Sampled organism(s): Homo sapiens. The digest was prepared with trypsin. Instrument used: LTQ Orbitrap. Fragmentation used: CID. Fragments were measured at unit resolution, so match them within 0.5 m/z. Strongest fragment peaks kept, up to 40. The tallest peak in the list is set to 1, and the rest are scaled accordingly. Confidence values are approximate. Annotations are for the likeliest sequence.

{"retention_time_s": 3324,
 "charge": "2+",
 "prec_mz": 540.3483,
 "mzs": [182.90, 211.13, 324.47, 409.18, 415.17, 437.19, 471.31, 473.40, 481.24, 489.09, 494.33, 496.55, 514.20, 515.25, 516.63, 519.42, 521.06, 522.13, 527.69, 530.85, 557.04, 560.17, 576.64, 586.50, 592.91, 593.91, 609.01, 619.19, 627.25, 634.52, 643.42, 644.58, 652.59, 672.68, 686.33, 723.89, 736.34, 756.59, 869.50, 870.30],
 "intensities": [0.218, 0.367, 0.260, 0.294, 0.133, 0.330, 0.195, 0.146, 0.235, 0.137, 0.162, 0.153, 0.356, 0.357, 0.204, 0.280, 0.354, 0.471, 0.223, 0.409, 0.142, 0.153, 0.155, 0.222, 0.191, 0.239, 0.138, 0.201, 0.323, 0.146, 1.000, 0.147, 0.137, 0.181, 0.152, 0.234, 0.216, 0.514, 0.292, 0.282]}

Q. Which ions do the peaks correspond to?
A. 643.42 [y7], 756.59 [y8], 530.85 [p-H2O++], 211.13 [b2], 515.25 [y5], 437.19 [b4], 869.50 [y9], 324.47 [b3], 586.50 [y6], 494.33 [b5], 644.58 [y7 13C], 634.52 [b7-H2O], 652.59 [b7]

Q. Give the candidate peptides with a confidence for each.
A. PILLGASAPLK 99%

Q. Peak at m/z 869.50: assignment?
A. That peak, m/z 869.50, is y9: the last 9 residues (LLGASAPLK), charge 1+.

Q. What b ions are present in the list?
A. b2, b3, b4, b5 and b7.

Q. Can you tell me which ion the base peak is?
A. The ion y7 accounts for m/z 643.42: the last 7 residues (GASAPLK), charge 1+.

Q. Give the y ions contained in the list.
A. y5, y6, y7, y8 and y9.